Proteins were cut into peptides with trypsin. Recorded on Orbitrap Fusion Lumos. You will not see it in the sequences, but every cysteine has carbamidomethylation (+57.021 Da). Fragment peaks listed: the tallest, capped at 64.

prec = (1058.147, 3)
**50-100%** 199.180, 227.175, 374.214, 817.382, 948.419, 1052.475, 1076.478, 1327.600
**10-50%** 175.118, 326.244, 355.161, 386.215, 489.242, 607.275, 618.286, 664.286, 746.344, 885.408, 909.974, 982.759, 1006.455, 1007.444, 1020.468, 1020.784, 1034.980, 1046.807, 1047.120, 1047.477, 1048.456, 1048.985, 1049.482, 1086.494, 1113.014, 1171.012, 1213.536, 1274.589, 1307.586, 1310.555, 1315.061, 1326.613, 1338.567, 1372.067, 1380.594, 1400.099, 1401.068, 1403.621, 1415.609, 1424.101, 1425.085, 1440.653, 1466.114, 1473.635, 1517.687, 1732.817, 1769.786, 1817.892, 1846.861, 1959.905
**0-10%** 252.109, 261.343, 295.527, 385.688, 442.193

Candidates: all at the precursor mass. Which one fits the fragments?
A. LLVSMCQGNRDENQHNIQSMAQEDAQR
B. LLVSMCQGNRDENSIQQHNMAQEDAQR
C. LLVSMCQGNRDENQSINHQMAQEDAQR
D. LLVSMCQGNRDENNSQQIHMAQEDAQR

C. The counts of b and y ions that match are 22 for A, 24 for B, 30 for C and 23 for D.

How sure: confident, 99%
Fragment assignments: {"1327.600": "y11", "1076.478": "y9", "948.419": "y8", "374.214": "y3", "227.175": "b2", "199.180": "a2", "1052.475": "precursor-NH3+++", "817.382": "y7", "1213.536": "y10", "1424.101": "y24++", "607.275": "y10++", "1415.609": "y24-NH3++", "489.242": "y4", "1473.635": "y25++", "1113.014": "b19++", "175.118": "y1", "885.408": "y15++", "746.344": "y6", "1315.061": "y22++", "1049.482": "b18++ isotope", "1171.012": "y20++", "1403.621": "b12", "1959.905": "b17", "664.286": "y11++", "1274.589": "b11", "982.759": "y25+++", "1372.067": "y23-NH3++", "1380.594": "y23++", "1048.985": "b18++", "618.286": "y5", "1007.444": "y17++", "1400.099": "b24++", "1517.687": "b13", "1310.555": "y11-NH3", "1440.653": "y12", "1769.786": "y15", "326.244": "b3", "252.109": "internal NH"}